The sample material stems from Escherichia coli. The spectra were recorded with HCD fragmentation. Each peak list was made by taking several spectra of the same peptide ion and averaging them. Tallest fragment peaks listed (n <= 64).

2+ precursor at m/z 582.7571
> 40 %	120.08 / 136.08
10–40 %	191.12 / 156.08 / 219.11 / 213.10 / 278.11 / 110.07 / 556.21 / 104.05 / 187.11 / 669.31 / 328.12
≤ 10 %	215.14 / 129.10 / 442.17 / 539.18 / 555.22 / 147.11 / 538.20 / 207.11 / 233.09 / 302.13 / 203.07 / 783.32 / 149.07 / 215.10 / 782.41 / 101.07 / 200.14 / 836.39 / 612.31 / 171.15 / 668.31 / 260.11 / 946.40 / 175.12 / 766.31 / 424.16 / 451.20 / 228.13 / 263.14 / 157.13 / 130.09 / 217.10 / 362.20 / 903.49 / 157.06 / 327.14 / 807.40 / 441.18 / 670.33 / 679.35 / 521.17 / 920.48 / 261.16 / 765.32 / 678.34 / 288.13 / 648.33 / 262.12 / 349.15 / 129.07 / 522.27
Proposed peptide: FAYNINNN[Deamidated]GH
How sure: more likely than not
Alternative assignments: FAYNIN[Deamidated]NNGH (less likely); FAYN[Deamidated]INNNGH (less likely)
The doubt is over which residue is modified.
From protein: Maltoporin (lamB, P02943) | Taxon: Escherichia coli
What each peak is for the first candidate: 110.07 Imm-H, 120.08 Imm-F, 136.08 Imm-Y, 156.08 y1+, 191.12 a2+, 200.14 internal-NI-CO, 213.10 y2+, 219.11 b2+, 228.13 internal-NI, 278.11 internal-YN, 328.12 y3+, 349.15 internal-AYN, 424.16 y4-H2O+, 442.17 y4+, 539.18 y5-NH3+, 556.21 y5+, 766.31 y7-NH3+, 946.40 y8+